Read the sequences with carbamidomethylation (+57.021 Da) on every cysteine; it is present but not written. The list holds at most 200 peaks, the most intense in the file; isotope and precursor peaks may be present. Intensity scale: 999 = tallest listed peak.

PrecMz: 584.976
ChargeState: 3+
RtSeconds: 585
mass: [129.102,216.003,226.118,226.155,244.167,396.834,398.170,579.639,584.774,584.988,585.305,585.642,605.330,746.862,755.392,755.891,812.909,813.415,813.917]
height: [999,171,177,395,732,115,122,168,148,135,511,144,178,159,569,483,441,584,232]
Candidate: KDNSVHW[Trp->Kynurenin]ERPQKPK [0.35] / another sequence or form [0.65]
Annotated peaks:
129.10 → y(1)-H2O+
226.12 → b(2)-H2O+
226.16 → y(2)-H2O+
244.17 → y(2)+
605.33 → y(9)++
746.86 → b(12)-NH3++
755.39 → b(12)++
755.89 → b(12)++ M+1
812.91 → y(13)++
813.42 → y(13)++ M+1
813.92 → y(13)++ M+2

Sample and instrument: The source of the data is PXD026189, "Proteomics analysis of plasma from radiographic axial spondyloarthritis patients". Species of origin: Homo sapiens. Experimental condition: material: depleted plasma; time: baseline; treatment: none (pre-treatment); clinical group: axial spondyloarthritis, non-responder. The digest was prepared with trypsin. Source instrument: Q Exactive HF.